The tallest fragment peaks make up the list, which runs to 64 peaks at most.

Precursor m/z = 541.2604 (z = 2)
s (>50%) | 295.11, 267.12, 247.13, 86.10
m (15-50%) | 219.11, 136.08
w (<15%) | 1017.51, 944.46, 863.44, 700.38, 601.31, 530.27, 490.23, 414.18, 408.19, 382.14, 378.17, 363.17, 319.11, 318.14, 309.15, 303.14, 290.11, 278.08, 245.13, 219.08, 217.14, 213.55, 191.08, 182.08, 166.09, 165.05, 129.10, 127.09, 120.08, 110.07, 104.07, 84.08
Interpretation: M(+15.99)AYVAVQHF
How sure: 0.90
Not ruled out: -
Mods: oxidation on M1; Chemical formula: C50H72N12O13S; Theoretical neutral mass: 1080.5063 Da; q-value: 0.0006; Protein match: BOS complex subunit NCLN (NCLN, Q969V3); Location: 538-546
Labelled peaks: imm(H) 110.07; imm(F) 120.08; imm(Y) 136.08; y1 166.09; a2 191.08; b2 219.08; y2 303.14; b3-CH4SO 318.14; b3 382.14; y3-NH3 414.18; y4 530.27; y5 601.31; y6 700.38; y7 863.44

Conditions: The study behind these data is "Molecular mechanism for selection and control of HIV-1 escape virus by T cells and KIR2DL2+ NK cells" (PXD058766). The study's record names Homo sapiens and Human immunodeficiency virus 1. Sample conditions: strain: CD4.221-C*12:02; material: B lymphoblastoid cells; treatment: HIV-1 NL4-3 infection; genotype: virus wild type; time: 3 days post infection; extract: HLA class I peptides (W6/32 immunoprecipitation); fraction: odd fraction pool. Prep note: protease digestion skipped. Measured on Q Exactive HF.